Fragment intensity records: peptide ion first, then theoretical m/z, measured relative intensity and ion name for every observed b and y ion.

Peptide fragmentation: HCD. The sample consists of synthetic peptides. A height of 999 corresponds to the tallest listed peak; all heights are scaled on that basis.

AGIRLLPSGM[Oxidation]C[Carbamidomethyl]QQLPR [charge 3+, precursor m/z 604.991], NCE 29
175.119 90 y1
272.172 759 y2
312.713 20 b6 2+
361.240 50 b7 2+
385.256 280 y3
398.251 50 b4
401.205 90 y6 2+
433.266 60 b9 2+
474.723 60 y7 2+
503.234 20 y8 2+
506.784 70 b10 2+
511.335 100 b5
513.314 350 y4
546.750 10 y9 2+
595.276 300 y10 2+
624.419 999 b6
641.373 280 y5
650.829 40 b12 2+
651.818 20 y11 2+
714.858 120 b13 2+
721.472 20 b7
771.400 50 b14 2+
786.411 20 y13 2+
801.404 450 y6
808.504 140 b8
865.525 340 b9
871.464 20 y15 2+
948.439 20 y7
1005.460 60 y8
1012.561 150 b10
1092.492 60 y9
1172.591 30 b11
1189.545 30 y10
1300.650 10 b12

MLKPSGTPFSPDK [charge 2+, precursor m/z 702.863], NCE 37
147.113 222 y1
245.132 204 b2
262.140 166 y2
359.193 647 y3
373.227 19 b3
446.225 389 y4
470.280 37 b4
516.753 37 y10 2+
572.297 74 b11 2+
580.801 130 y11 2+
593.293 74 y5
690.346 759 y6
715.381 74 b7
791.393 55 y7
848.415 185 y8
935.447 204 y9
1032.500 999 y10
1160.595 74 y11

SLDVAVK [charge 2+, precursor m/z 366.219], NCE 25
147.113 80 y1
201.123 190 b2
246.181 100 y2
316.150 50 b3
317.218 120 y3
322.703 30 y6 2+
416.287 130 y4
531.314 999 y5
644.398 70 y6

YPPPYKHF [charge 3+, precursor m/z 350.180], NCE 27
166.086 250 y1
261.123 80 b2
303.145 200 y2
346.182 160 y5 2+
358.176 50 b3
394.708 999 y6 2+
431.240 70 y3
443.235 659 y7 2+
455.229 20 b4
594.303 40 y4
691.356 430 y5
788.409 350 y6

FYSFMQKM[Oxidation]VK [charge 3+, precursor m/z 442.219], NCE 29
147.113 290 y1
246.181 70 y2
311.139 80 b2
390.709 270 y6 2+
393.217 190 y3
398.171 100 b3
464.243 300 y7 2+
507.759 999 y8 2+
521.312 180 y4
589.291 519 y9 2+
649.370 280 y5
780.411 420 y6
927.479 90 y7
1014.511 60 y8

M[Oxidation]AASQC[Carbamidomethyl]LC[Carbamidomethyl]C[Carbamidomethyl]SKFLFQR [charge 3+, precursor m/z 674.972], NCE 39
175.119 989 y1
219.080 999 b2
290.117 380 b3
303.178 310 y2
377.149 30 b4
450.246 659 y3
543.282 80 y8 2+
563.330 669 y4
623.297 240 y9 2+
679.839 130 y10 2+
710.398 999 y5
759.854 140 y11 2+
838.493 370 y6
867.400 50 y13 2+
925.525 599 y7
1085.556 549 y8
1245.587 699 y9
1358.671 260 y10
1518.701 160 y11